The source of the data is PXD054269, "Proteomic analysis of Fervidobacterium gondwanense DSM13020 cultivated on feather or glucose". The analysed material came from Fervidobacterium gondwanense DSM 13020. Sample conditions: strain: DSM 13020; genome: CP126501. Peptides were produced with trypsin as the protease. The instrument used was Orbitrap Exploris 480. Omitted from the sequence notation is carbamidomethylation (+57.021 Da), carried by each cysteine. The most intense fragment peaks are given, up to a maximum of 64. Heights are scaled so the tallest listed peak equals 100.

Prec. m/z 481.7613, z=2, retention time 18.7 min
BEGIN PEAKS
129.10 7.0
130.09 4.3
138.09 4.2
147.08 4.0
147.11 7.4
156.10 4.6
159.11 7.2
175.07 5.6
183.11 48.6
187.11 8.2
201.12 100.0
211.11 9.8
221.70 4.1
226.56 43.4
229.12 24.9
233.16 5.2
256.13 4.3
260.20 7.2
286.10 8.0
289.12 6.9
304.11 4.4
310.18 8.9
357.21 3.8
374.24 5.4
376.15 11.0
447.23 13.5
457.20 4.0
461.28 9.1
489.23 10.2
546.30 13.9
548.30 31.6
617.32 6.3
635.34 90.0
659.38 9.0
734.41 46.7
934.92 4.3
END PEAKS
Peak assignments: 147.11: y(1) +K; 260.20: y(2) +I; 374.24: y(3) +N; 461.28: y(4) +S; 548.30: y(5) +S; 635.34: y(6) +S; 734.41: y(7) +V; 229.12: b(2) +EV; 129.10: y(1)-H2O; 130.09: y(1)-NH3; 357.21: y(3)-NH3; 617.32: y(6)-H2O; 211.11: b(2)-H2O; 310.18: b(3)-H2O; 201.12: a(2); 147.08: internal SS-CO; 159.11: internal VS-CO; 175.07: internal SS; 187.11: internal VS; 289.12: internal SSN; 376.15: internal SSSN
ID: EVVSSSNIK, probability 99%
Mods: none
Molecular formula: C40H71N11O16
Theoretical neutral mass: 961.5080 Da
Precursor error: +0.0 ppm
Share of listed intensity explained: 69%
Bond coverage: 7 of 8
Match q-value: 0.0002
Protein: Triosephosphate isomerase (tpiA, A0A1M7T648)
Residues: 41-49
Protein's organism: Fervidobacterium gondwanense
Order not fixed by the main ion series: E1-V2